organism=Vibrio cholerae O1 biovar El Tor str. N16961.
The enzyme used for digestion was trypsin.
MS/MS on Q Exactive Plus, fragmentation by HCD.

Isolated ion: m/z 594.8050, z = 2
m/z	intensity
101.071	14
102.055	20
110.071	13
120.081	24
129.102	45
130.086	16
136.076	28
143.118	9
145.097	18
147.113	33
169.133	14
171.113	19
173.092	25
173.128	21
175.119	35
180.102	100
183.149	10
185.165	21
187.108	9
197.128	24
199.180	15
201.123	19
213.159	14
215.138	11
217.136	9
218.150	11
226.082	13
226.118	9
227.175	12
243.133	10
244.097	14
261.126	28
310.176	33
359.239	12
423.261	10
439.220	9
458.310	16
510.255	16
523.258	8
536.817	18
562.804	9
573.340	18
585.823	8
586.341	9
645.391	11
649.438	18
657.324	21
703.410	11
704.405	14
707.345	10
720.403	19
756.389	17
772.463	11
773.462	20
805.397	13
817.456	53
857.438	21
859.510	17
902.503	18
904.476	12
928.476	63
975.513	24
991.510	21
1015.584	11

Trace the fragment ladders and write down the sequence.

The precursor at m/z 594.8050, charge 2+, has a neutral mass of 1187.595 Da.

y ladder, read from the C-terminal end, beginning with water plus a proton (19.018):
y1 147.113: +128.095 = K
y2 310.176: +163.063 = Y
y3 439.220: +129.044 = E
y4 510.255: +71.035 = A
y5 657.324: +147.069 = F
y6 756.389: +99.065 = V
y7 857.438: +101.049 = T
y8 928.476: +71.038 = A
From the end of the y ladder to the whole peptide (MH+): 260.13 = possibly L/I + M(+15.99), or P + Y (order not shown)

What the steps support is <260.13>ATVFAEYK; they leave the rest open.

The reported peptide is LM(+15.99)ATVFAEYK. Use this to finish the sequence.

LM(+15.99) accounts for the 260.13 gap (calc. 260.119).
The whole peptide comes to 1187.590 Da, against 1187.595 measured.

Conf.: 99%
Assignments:
- 102.055: imm. E
- 120.081: imm. F
- 129.102: y1-H2O
- 130.086: y1-NH3
- 136.076: imm. Y
- 147.113: y1
- 197.128: b2-CH4SO
- 261.126: b2
- 310.176: y2
- 439.220: y3
- 510.255: y4
- 562.804: parent-CH4SO++
- 657.324: y5
- 756.389: y6
- 857.438: y7
- 928.476: y8